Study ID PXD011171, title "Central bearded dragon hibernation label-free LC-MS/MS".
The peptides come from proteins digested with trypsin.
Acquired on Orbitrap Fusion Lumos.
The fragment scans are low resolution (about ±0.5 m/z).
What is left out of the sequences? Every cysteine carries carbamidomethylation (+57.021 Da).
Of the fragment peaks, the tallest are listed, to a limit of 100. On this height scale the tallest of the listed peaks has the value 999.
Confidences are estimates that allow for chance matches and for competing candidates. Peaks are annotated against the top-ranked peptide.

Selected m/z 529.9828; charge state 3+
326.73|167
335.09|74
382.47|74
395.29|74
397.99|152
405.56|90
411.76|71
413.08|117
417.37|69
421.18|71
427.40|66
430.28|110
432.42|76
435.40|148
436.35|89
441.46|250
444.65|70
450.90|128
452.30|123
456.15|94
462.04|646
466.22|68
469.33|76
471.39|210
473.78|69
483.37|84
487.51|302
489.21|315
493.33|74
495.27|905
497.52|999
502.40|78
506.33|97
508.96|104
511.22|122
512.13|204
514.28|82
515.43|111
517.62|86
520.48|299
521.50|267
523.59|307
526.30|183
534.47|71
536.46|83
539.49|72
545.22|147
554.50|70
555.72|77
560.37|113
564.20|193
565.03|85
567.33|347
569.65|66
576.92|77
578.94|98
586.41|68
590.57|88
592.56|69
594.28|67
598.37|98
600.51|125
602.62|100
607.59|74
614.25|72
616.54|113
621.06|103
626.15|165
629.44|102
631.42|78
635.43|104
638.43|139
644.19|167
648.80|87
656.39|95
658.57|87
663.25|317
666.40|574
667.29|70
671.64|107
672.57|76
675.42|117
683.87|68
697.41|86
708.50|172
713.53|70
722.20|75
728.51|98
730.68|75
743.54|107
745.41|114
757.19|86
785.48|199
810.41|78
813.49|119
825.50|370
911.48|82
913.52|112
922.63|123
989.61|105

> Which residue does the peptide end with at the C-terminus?
Residue: lysine (K).

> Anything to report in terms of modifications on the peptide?
Negative.

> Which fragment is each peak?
{"b9^2+": 495.27, "y8^2+": 462.04, "b6": 666.40, "y7": 825.50, "b5": 567.33, "y4": 471.39, "y8": 922.63, "y9^2+": 511.22, "b9": 989.61, "y6": 728.51, "b7^2+": 382.47, "b6 isotope": 667.29}

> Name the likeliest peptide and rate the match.
  IRAPEVPPEKPARK (firm)

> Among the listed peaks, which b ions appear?
b5, b6, b7 and b9.